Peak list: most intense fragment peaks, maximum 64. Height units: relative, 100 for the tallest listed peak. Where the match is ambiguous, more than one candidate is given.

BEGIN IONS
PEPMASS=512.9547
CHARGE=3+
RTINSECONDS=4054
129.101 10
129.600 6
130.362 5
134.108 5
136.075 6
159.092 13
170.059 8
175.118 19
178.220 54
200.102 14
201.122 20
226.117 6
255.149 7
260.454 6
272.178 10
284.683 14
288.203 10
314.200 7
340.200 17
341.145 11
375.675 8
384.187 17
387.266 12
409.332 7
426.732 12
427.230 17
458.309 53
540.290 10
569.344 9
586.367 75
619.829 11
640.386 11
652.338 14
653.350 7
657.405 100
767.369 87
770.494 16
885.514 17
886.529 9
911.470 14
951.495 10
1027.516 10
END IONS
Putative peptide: K(gg)PSPQDIAQAVLR, probability 99%
Formula: C66H113N21O21
Monoisotopic mass: 1535.8420 Da
Explained intensity: 65%
Cleavages seen: 9 of 12
Protein: E3 ubiquitin-protein ligase RNF213 (RNF213, Q63HN8)
Protein positions: 2973-2985
Order not fixed by the main ion series: K1-P2, P4-Q5, A10-V11
Peaks accounted for:
175.118	y1
288.203	y2
458.309	y4
586.367	y5
657.405	y6
770.494	y7
885.514	y8
340.200	b2
427.230	b3
652.338	b5
767.369	b6
384.187	b6(2+)
951.495	b8
569.344	y5-NH3
375.675	b6-NH3(2+)
200.102	AQ internal
226.117	PQ internal
341.145	PQD internal

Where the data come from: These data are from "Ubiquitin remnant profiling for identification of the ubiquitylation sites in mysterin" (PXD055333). In terms of species, the sample is from Homo sapiens. Experimental condition: strain: HEK293T; material: cells; genotype: mysterin RING finger and RZ finger mutant (H4014N/H4509A) overexpression; extract: K-ε-GG ubiquitin remnant peptide enrichment. The peptides come from proteins digested with trypsin. Peptides were fragmented with HCD and the spectra were recorded on Orbitrap Fusion Lumos.